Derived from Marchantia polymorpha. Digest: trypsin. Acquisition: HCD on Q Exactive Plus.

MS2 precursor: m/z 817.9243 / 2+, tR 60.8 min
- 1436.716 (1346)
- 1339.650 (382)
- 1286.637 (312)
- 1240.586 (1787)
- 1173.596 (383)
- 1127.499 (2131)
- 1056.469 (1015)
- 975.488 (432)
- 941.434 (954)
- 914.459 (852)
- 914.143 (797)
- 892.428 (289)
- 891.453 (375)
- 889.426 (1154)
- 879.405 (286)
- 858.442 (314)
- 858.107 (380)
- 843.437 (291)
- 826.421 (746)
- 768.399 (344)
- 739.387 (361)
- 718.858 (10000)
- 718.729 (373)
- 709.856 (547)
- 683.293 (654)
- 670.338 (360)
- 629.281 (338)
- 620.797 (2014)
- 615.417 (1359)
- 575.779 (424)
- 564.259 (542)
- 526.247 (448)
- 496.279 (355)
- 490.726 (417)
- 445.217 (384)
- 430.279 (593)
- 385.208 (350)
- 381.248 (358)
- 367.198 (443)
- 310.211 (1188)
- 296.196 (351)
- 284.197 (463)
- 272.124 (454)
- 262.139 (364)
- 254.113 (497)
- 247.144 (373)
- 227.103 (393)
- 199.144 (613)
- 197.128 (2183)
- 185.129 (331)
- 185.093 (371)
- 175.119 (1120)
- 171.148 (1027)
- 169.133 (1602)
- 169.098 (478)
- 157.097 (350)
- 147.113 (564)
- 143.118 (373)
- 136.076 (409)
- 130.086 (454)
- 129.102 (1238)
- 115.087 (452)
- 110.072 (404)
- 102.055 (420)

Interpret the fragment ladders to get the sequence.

The precursor, m/z 817.9243 with charge state 2+, has neutral mass 1633.834 Da.

The y ladder begins at 19.018 (water plus a proton) and is read from the C-terminus:
y1 175.119: +156.101 = R
y? 430.279: +255.160 = possibly R + V
y? 739.387: +309.108 = an open gap
y? 826.421: +87.034 = S
y? 941.434: +115.013 = D
y? 1056.469: +115.035 = D
y? 1127.499: +71.030 = A
y? 1240.586: +113.087 = L/I
y? 1339.650: +99.064 = V
y? 1436.716: +97.066 = P
Interval from the last y ion to the full peptide (MH+): 198.13 = a mass that would fit V + V

Starting from a proton (1.007), the b series reads from the N-terminus:
b2 199.144: +198.137 = a mass that would fit V + V
b3 296.196: +97.052 = P

What the steps support is [198.137]PVLADDS[309.108][255.160]R; they leave the rest open. Read L as L or I.

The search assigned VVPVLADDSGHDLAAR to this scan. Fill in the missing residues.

Gap 198.137 -> VV (198.137)
Gap 309.108 -> GHD (309.107)
Gap 255.160 -> LAA (255.158)
Total: 1633.842 Da calculated, 1633.834 Da from the precursor.

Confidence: 90%
Peak assignments:
| m/z | ion |
|---|---|
| 110.072 | imm(H) |
| 169.133 | VP-CO internal |
| 171.148 | a2 |
| 175.119 | y1 |
| 185.129 | LA internal |
| 197.128 | VP internal |
| 199.144 | b2 |
| 284.197 | VLA internal |
| 296.196 | b3 |
| 310.211 | PVL internal |
| 381.248 | PVLA internal |
| 430.279 | y4 |
| 496.279 | PVLAD internal |
| 564.259 | y11(2+) |
| 620.797 | y12(2+) |
| 670.338 | y13(2+) |
| 709.856 | y14-H2O(2+) |
| 718.858 | y14(2+) |
| 739.387 | y7 |
| 768.399 | y15(2+) |
| 826.421 | y8 |
| 941.434 | y9 |
| 1056.469 | y10 |
| 1127.499 | y11 |
| 1240.586 | y12 |
| 1339.650 | y13 |
| 1436.716 | y14 |